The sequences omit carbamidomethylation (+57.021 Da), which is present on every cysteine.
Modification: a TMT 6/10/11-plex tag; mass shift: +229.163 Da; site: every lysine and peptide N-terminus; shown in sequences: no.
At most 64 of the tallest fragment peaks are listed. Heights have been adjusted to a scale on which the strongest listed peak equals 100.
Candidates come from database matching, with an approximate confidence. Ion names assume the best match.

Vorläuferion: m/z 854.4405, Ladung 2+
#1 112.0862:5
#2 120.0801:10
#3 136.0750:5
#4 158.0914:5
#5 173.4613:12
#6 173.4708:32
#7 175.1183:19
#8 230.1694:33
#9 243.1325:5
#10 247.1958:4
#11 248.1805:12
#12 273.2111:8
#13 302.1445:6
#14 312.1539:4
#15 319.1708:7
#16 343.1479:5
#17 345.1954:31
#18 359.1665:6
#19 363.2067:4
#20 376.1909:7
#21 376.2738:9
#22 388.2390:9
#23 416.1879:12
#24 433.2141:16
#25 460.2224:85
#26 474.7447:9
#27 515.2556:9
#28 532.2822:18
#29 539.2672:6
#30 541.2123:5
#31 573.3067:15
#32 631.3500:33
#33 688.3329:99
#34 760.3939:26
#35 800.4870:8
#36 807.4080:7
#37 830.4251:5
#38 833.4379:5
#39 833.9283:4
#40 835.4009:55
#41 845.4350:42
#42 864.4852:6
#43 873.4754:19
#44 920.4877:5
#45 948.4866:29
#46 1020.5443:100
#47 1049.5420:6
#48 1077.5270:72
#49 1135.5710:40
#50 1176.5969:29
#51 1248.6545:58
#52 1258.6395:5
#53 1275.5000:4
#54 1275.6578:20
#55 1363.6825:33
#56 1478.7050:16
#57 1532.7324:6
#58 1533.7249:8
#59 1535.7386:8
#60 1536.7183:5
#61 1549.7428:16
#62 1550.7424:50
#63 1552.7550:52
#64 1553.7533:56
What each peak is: y1 +R = 175.1183, y3 +GS = 319.1708, y4 +G = 376.1909, y5 +G = 433.2141, y6 +V = 532.2822, y7 +V = 631.3500, y8 +E = 760.3939, y9 +I = 873.4754, y10 +F = 1020.5443, y11 +D = 1135.5710, y12 +I = 1248.6545, y13 +D = 1363.6825, b1 +D = 345.1954, b2 +D = 460.2224, b3 +I = 573.3067, b4 +D = 688.3329, b5 +F = 835.4009, b6 +I = 948.4866, b7 +E = 1077.5270, b8 +V = 1176.5969, b9 +V = 1275.6578, y1-NH3 = 158.0914, y3-NH3 = 302.1445, y4-NH3 = 359.1665, y5-NH3 = 416.1879, y6-NH3 = 515.2556, a5 = 807.4080, a6 = 920.4877, parent-H2O(2+) = 845.4350, internal-IE = 243.1325, R-NH3 immonium = 112.0862, F immonium = 120.0801, intact tag = 230.1694
Top candidate: DDIDFIEVVGGGSR
Match confidence: 99%
PTMs: only the fixed ones
Chemical formula: C71[13C]4H119N18[15N]O26
Error: -0.8 ppm
Intensity explained: 71%
Bond coverage: 12 of 13
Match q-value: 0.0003
Protein match: Uncharacterized protein (CTHT_0029880, G0S8H3)
Residues: 331-344
Taxon: Chaetomium thermophilum
Order not fixed by the main ion series: G12-S13

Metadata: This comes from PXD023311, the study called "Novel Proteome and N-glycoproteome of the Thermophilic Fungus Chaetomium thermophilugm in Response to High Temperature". The sample was taken from Thermochaetoides thermophila. The proteins were cleaved with trypsin. Note that the data were acquired on Q Exactive Plus with HCD fragmentation.